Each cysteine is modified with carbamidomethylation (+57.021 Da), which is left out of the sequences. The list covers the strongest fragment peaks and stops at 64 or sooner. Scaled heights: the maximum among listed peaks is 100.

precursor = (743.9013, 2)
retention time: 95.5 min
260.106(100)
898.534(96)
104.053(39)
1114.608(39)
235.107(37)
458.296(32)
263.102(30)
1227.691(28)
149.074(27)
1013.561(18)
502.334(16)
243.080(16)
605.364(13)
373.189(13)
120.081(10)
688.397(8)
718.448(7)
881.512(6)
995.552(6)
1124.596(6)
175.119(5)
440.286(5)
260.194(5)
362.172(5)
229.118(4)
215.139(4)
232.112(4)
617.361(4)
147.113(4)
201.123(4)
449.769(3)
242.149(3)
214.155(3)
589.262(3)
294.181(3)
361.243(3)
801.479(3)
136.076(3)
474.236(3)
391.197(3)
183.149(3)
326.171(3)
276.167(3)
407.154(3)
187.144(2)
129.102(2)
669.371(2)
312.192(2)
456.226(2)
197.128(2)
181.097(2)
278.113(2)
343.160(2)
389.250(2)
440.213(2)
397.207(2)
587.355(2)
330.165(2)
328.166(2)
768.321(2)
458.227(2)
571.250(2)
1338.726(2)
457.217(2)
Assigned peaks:
* 175.119 = y1 +R
* 276.167 = y2 +T
* 389.250 = y3 +L
* 502.334 = y4 +L
* 617.361 = y5 +D
* 688.397 = y6 +A
* 801.479 = y7 +I
* 898.534 = y8 +P
* 449.769 = y8^2+
* 1013.561 = y9 +D
* 1114.608 = y10 +T
* 1227.691 = y11 +I
* 260.106 = b2 +MQ
* 373.189 = b3 +I
* 474.236 = b4 +T
* 589.262 = b5 +D
* 881.512 = y8-NH3
* 995.552 = y9-H2O
* 1338.726 = y12-NH3
* 669.371 = y12-H2O^2+
* 243.080 = b2-NH3
* 456.226 = b4-H2O
* 571.250 = b5-H2O
* 232.112 = a2
* 187.144 = int. IT-CO
* 197.128 = int. IT-H2O
* 201.123 = int. DL-CO
* 214.155 = int. QI-CO
* 215.139 = int. IT
* 229.118 = int. DL
* 242.149 = int. QI
* 326.171 = int. DPI
* 330.165 = int. ITD
* 397.207 = int. DPIA
* 458.227 = int. QITD
* 104.053 = imm. M
Best candidate: MQITDPIADLLTR (prob. 0.99)
Monoisotopic mass: 1485.7861 Da
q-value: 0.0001
Neutral mass: 1485.788 Da
Residues the ladder does not order: M1-Q2
Further peaks fit a co-eluting peptide: DFVENYIFPTLK (2+), giving y1 147.113, y2 260.194, b2 263.102, y3 361.243, b3 362.172, y4 458.296, y5 605.364, y6 718.448, b6 768.321, y9 1124.596

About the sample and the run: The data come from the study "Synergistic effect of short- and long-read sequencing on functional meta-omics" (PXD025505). Recorded for this sample: organism: human gut metagenome; material: feces; clinical group: healthy; extract: protein fraction from sequential DNA/RNA/protein extraction, in-gel tryptic digest. Peptides were generated by digestion with trypsin. These spectra were measured on Q Exactive HF.